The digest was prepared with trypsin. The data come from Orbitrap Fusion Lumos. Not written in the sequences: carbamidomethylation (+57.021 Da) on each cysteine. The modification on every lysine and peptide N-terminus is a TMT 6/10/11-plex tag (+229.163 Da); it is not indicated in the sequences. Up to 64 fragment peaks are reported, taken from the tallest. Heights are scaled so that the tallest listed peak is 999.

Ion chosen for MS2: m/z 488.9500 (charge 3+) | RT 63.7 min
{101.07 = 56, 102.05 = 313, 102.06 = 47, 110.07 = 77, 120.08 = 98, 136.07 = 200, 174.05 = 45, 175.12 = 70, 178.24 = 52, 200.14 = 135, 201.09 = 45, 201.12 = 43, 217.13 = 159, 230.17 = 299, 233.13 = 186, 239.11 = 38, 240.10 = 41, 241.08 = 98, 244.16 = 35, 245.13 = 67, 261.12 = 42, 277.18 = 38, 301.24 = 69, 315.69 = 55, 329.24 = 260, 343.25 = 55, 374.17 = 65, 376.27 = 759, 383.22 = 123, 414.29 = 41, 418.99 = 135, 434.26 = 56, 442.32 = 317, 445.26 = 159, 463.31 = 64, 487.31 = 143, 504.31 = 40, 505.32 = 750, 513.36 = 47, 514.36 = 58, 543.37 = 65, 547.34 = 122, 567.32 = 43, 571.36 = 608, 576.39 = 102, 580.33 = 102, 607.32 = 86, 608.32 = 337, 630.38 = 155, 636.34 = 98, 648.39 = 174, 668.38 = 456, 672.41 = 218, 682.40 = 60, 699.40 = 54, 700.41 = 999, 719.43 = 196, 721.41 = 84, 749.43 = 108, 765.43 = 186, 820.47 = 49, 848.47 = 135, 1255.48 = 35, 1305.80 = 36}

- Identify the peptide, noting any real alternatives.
  VLEEPYEK
ID confidence: high, 99%

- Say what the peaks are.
  imm(E) 102.05
imm(Y) 136.07
cleaved tag 230.17
int(PY-CO) 233.13
y2-H2O++ 244.16
int(PY) 261.12
a1 301.24
b1 329.24
y1 376.27
y4++ 383.22
b2 442.32
y2-H2O 487.31
y2 505.32
a3 543.37
b3 571.36
y3 668.38
a4 672.41
b4-H2O 682.40
b4 700.41
y4 765.43

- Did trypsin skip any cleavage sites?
  Missed cleavages: none.

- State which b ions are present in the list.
  b1, b2, b3 and b4.

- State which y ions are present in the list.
  y1, y2, y3 and y4.

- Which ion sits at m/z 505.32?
  m/z 505.32, ion y2, the last 2 residues (EK), charge 1+.